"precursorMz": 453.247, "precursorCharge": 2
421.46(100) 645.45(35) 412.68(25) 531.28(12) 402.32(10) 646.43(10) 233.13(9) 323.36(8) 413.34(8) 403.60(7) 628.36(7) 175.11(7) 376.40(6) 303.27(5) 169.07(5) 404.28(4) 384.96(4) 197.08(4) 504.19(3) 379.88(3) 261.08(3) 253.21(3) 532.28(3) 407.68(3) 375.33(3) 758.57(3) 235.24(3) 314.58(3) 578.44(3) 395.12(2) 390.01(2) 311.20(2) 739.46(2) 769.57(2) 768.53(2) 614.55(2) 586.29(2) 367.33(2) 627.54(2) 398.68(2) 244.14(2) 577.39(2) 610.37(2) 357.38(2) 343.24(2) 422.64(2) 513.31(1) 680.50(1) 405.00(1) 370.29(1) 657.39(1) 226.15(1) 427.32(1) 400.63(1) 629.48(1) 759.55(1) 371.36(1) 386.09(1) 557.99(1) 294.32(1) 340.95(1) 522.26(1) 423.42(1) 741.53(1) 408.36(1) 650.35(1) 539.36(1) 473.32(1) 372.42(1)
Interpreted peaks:
| m/z | ion |
|---|---|
| 175.11 | y(1)+ |
| 233.13 | a(2)+ |
| 261.08 | b(2)+ |
| 303.27 | y(2)+ |
| 323.36 | y(5)++ |
| 375.33 | b(3)+ |
| 379.88 | y(6)++ |
| 402.32 | y(3)+ |
| 504.19 | b(4)+ |
| 531.28 | y(4)+ |
| 532.28 | y(4)+ isotope |
| 628.36 | y(5)-NH3+ |
| 629.48 | y(5)-NH3+ isotope |
| 645.45 | y(5)+ |
| 646.43 | y(5)+ isotope |
| 758.57 | y(6)+ |
| 759.55 | y(6)+ isotope |
Suggested sequence: M(ox)LNEVKR
Reliability: 99%
Runners-up: none found
Bond coverage: 6 of 6
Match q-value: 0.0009
Protein: Kininogen-1 (KNG1, P01042)
Species: Homo sapiens
Neutral mass: 904.479 Da
Specificity: one end was not made by the enzyme
Order not shown by the fragments: none

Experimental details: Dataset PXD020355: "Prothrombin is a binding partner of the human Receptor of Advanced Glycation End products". The sample was prepared from Homo sapiens. Sample details: material: plasma; extract: pull-down eluate, SDS-PAGE gel band, trypsin and chymotrypsin in-gel digest; fraction: gel spot 36. The enzyme used for digestion was trypsin. The mass spectrometer used was LTQ Orbitrap, with CID as the fragmentation method. Expect fragment mass errors of up to 0.5 m/z.